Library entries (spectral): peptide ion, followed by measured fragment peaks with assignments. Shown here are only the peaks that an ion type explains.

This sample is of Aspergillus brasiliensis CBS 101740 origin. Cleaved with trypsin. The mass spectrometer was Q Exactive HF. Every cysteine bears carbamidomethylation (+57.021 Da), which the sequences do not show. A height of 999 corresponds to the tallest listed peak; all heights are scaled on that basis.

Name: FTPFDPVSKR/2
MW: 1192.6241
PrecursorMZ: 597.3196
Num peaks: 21
84.08 61 imm K-NH3
120.08 227 imm F
175.12 161 y1
217.13 338 PF-CO internal
221.13 426 a2
245.13 142 PF internal
249.12 179 b2
293.69 40 y5(2+)
351.20 25 y6(2+)
360.15 402 PFD internal
390.25 29 y3
424.73 39 y7(2+)
473.26 999 y8(2+)
489.31 25 y4
523.78 59 y9(2+)
569.34 33 y5-NH3
586.37 964 y5
588.31 30 prec-H2O(2+)
701.39 380 y6
848.46 233 y7
945.51 510 y8
Match probability: 99%